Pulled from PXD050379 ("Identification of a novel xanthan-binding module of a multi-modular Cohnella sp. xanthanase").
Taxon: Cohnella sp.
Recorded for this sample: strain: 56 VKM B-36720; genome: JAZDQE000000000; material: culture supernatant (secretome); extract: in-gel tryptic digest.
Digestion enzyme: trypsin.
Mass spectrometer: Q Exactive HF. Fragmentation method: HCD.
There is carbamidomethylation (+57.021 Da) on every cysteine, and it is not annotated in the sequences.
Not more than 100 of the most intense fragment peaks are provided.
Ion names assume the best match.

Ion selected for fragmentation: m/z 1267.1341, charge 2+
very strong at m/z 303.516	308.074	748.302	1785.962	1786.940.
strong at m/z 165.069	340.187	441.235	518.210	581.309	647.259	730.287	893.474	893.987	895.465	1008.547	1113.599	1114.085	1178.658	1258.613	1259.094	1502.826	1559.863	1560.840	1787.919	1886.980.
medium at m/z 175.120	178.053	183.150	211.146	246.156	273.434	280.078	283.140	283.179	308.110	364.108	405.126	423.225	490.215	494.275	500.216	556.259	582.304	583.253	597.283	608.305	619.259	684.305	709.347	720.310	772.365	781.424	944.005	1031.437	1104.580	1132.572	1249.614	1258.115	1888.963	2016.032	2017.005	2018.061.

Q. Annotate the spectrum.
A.
  175.12 y1
  246.16 y2
  494.28 y4
  581.31 y5
  781.42 y7
  895.47 y8
  1008.55 y9
  1178.66 y11
  1502.83 y14
  1559.86 y15
  1785.96 y17
  893.47 y17^2
  1886.98 y18
  944.01 y18^2
  2016.03 y19
  1113.60 y21^2
  308.07 b2
  405.13 b3
  518.21 b4
  647.26 b5
  748.30 b6
  1031.44 b9
  1104.58 y21-H2O^2
  583.25 b5-CH4SO
  684.31 b6-CH4SO
  730.29 b6-H2O
  1888.96 b18-CH4SO
  280.08 a2
  490.22 a4
  619.26 a5
  720.31 a6
  1258.12 parent-H2O^2
  1258.61 parent-NH3^2
  183.15 internal-PI-CO
  211.15 internal-PI
  340.19 internal-PIE
  441.24 internal-PIET
  500.22 internal-CPIE
  608.31 internal-PEGPNI

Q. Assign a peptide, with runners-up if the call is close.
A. M(+15.99)CPIETPEGPNIGLINSLSTFAR (prob. 99%)